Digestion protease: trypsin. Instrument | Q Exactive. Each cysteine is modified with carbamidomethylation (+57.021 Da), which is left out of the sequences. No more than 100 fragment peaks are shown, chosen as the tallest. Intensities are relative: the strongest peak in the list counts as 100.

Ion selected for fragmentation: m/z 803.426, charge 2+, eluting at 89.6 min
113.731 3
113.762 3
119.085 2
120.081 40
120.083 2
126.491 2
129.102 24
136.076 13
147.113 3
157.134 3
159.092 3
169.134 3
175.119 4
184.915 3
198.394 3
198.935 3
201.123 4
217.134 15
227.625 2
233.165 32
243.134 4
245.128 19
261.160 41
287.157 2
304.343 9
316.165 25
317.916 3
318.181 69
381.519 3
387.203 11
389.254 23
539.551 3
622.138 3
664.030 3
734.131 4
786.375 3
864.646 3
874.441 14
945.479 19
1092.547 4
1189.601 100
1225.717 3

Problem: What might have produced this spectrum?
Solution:
1) FLGVPFAAPPTGEFR (0.99)

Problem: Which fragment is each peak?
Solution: y1 at 175.119; y8 at 874.441; y9 at 945.479; y10 at 1092.547; y11 at 1189.601; b2 at 261.160; b3 at 318.181; y7-NH3 at 786.375; a2 at 233.165; int. PF-CO at 217.134; int. PF at 245.128; int. PFA at 316.165; int. PFAA at 387.203; immonium F at 120.081

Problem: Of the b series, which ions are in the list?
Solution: b2 and b3.